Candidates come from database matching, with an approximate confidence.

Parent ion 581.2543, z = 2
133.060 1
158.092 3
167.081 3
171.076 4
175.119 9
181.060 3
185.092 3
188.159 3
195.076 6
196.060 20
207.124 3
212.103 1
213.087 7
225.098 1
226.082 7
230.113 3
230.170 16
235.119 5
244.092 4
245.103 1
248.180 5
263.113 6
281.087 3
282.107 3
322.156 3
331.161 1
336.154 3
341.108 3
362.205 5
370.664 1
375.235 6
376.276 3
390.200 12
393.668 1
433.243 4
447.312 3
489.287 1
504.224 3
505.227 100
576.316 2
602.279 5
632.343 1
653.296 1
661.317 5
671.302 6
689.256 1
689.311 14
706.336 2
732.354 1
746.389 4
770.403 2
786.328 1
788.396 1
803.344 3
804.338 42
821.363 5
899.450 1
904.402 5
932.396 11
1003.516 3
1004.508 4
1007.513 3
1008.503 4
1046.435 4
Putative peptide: (tmt)-C(cam)DPSDQNP 99%
Modifications: a TMT 6/10/11-plex tag on the N-terminus and carbamidomethylation on C1
Monoisotopic mass: 1160.4971 Da
Mass error: -2.6 ppm
Share of listed intensity explained: 61%
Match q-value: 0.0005
Source protein: Sorbitol dehydrogenase (SORD, Q00796)
Residues: 350-357
Protein's organism: Homo sapiens
Measured neutral mass: 1160.494 Da
Identified fragments:
mz,ion
167.081,internal-PS-H2O
185.092,internal-PS
212.103,y2-H2O
213.087,y2-NH3
230.113,y2
230.170,tag ion
244.092,internal-DQ
362.205,a1
390.200,b1
505.227,b2
602.279,b3
661.317,a4
671.302,b4-H2O
689.311,b4
786.328,b5-H2O
804.338,b5
904.402,a6
932.396,b6
1046.435,b7
Apparently also in the isolation window: (tmt)-TASSPDSLR (2+), giving y1 175.119, y3 375.235, b3 489.287, b4 576.316, b6 788.396

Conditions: The sample under study is from Homo sapiens. Sample conditions: material: lung tissue; clinical group: never-smoker lung adenocarcinoma without EGFR or ALK alteration; extract: tryptic peptides, high-pH reversed-phase fraction, global proteome; fraction: 21. Proteins were subjected to digestion with trypsin. MS instrument: Q Exactive | fragmentation: HCD.